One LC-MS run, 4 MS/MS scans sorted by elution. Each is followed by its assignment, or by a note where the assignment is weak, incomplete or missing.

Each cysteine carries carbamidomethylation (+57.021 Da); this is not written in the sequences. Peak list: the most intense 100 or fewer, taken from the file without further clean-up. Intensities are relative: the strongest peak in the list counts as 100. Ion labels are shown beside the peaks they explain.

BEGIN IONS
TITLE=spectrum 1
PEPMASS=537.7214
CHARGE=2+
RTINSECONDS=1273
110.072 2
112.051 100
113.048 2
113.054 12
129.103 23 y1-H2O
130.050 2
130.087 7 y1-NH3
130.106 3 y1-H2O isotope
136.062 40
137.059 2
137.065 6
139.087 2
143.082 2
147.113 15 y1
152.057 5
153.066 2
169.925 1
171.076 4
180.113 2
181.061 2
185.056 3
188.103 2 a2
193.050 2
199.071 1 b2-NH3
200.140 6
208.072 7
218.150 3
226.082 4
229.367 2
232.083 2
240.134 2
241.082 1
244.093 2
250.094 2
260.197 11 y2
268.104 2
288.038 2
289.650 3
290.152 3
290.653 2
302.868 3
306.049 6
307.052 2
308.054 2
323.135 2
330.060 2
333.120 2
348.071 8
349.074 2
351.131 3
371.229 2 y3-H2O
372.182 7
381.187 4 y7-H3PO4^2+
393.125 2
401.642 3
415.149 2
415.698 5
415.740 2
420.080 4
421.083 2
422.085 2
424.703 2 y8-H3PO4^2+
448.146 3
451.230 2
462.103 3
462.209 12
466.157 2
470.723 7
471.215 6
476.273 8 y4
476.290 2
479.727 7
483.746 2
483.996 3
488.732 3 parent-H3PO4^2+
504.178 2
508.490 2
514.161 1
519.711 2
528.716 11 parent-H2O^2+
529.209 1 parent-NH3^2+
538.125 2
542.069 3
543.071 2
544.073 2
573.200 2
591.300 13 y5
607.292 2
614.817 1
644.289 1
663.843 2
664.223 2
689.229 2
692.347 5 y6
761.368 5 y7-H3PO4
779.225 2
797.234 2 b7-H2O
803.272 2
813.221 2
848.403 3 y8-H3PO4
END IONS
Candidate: QSS[Phospho]TDSELK
ID confidence: 0.95

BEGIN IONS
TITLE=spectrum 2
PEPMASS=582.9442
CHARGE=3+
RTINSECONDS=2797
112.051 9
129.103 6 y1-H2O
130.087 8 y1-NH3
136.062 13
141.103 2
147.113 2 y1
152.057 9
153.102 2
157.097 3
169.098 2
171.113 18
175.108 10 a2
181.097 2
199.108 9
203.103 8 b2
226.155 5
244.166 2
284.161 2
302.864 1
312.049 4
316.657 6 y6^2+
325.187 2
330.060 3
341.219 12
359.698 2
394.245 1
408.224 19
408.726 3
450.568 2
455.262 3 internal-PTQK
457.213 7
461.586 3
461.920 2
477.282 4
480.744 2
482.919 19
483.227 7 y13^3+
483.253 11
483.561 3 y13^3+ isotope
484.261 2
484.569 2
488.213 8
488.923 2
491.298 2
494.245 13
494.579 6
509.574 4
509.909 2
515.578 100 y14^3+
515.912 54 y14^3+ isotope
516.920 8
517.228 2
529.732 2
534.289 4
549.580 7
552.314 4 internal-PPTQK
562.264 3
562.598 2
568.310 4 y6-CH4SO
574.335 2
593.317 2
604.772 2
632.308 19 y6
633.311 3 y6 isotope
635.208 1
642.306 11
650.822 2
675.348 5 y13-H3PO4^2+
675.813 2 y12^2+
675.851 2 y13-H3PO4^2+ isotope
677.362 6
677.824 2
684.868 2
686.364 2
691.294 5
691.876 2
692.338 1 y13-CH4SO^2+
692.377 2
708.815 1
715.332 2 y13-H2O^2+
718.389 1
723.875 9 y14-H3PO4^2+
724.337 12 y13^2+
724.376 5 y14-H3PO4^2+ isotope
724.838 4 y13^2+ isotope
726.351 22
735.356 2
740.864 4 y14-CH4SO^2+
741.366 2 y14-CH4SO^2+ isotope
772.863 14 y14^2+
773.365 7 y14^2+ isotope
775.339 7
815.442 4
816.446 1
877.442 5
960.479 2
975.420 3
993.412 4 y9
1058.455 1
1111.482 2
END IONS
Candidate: TTPPTQKPPS[Phospho]PPM[Oxidation]SGK
ID confidence: 0.90

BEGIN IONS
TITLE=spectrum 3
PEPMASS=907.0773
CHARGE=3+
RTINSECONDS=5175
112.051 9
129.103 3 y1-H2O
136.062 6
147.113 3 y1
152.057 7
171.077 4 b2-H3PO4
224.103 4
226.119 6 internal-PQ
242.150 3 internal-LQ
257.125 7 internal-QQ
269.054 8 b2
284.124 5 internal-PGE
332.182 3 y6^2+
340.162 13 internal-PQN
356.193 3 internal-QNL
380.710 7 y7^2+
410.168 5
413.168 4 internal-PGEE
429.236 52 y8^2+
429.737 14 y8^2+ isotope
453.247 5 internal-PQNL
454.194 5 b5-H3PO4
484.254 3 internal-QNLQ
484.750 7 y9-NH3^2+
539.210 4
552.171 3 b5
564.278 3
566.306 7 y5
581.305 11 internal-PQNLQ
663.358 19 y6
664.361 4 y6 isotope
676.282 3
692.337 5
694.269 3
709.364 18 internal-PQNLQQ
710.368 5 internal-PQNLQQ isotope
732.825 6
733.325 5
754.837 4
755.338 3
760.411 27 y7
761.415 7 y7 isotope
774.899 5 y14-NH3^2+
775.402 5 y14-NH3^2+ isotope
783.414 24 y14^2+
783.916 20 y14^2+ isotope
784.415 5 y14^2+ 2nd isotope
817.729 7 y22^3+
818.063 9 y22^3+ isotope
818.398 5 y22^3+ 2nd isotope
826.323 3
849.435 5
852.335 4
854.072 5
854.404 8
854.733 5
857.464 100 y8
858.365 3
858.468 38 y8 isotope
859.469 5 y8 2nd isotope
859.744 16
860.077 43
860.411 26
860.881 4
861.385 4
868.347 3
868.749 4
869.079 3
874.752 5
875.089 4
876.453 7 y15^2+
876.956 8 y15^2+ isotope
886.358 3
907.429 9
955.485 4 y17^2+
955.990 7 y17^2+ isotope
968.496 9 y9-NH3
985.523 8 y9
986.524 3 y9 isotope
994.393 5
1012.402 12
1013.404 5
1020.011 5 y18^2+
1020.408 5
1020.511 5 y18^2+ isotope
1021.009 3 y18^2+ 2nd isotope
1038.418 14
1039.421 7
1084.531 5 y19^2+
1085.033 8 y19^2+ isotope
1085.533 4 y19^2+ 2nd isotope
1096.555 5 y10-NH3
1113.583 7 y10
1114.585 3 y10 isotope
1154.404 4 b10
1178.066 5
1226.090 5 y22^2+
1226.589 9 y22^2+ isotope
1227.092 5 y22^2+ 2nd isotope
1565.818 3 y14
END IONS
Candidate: TS[Phospho]PGEEEGTWPQNLQQPPPPGQHK
ID confidence: 0.85
Next best: T[Phospho]SPGEEEGTWPQNLQQPPPPGQHK (confidence 0.15)
The peaks do not settle the modification site.

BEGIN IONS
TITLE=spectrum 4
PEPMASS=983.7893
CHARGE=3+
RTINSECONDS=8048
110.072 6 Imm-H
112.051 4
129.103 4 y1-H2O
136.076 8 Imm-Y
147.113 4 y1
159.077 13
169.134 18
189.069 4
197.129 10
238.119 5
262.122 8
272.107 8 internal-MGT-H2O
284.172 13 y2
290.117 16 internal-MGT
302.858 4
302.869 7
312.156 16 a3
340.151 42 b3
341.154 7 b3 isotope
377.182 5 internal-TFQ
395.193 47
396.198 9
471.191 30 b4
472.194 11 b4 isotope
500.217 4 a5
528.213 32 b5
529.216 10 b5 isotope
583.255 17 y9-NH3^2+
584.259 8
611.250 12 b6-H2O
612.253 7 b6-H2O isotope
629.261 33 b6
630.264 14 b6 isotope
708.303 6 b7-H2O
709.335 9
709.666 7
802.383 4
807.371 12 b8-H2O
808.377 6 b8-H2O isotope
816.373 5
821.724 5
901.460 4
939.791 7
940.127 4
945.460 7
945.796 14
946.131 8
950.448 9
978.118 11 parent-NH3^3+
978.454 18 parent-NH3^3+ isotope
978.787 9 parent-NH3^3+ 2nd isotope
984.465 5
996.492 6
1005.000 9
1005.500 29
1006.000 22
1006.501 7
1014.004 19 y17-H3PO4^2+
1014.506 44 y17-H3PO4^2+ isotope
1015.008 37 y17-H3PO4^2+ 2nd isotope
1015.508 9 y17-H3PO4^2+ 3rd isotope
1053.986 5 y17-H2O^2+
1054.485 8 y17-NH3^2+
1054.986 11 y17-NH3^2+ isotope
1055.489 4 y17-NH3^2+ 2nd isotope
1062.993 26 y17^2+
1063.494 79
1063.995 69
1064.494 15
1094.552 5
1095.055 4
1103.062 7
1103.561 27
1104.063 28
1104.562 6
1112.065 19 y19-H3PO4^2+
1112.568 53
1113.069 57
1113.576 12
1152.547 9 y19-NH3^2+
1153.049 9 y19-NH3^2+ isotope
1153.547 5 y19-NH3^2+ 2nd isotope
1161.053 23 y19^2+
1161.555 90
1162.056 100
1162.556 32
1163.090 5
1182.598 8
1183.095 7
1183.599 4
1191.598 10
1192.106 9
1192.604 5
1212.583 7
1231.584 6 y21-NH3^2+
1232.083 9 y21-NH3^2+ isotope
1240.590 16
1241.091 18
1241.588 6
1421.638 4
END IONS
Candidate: [Gln->pyro-Glu]-QDIMGTPVPETTLYHTFQQSS[Phospho]LQHK
ID confidence: 0.50
Next best: [Gln->pyro-Glu]-QDIMGTPVPETTLYHTFQQS[Phospho]SLQHK (confidence 0.50)
The peaks do not settle the modification site.

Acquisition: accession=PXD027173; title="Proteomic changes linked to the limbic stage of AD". Taxonomy: Homo sapiens. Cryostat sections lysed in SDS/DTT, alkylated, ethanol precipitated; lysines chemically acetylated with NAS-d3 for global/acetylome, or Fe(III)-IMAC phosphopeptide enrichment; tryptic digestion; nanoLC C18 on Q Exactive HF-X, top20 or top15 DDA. Digestion: trypsin. Fragmentation mode: HCD.